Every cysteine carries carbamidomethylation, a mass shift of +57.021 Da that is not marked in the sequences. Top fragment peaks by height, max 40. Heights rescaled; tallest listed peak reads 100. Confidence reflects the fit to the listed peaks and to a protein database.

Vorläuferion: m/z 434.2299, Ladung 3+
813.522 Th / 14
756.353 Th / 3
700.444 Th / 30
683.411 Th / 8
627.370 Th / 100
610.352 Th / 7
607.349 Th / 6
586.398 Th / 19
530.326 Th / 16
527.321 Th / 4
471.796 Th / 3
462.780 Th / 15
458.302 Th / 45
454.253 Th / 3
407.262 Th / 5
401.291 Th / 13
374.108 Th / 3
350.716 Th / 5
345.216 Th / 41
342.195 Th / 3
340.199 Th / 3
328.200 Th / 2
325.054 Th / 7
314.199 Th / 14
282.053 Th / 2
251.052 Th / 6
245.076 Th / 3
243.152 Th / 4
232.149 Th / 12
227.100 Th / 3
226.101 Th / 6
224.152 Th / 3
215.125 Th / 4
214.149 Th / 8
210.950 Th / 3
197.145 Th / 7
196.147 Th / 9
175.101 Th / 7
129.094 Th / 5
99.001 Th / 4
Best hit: NDEELNKLLGR
Chance of being right: 85%
Other contenders: none in contention
Mods: none; Molecular formula: C54H93N17O20; Precursor neutral mass: 1299.668 Da; Residues whose order the peaks leave open: N1-E3, L9-R11
Peak assignments: y4 458.302, y3 345.216, y6 700.444, y5 586.398, y8-H2O^2+ 462.780, y7 813.522, y6-NH3 683.411, y7^2+ 407.262, y8^2+ 471.796, y3-NH3 328.200

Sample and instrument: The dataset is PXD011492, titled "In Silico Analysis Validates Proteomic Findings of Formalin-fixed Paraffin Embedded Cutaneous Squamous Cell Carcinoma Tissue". The sample was sourced from Homo sapiens. Sample conditions: material: skin tissue, formalin-fixed paraffin-embedded, laser-capture microdissected; clinical group: cutaneous squamous cell carcinoma tumor. Cleaved with trypsin. The instrument used was LTQ Orbitrap.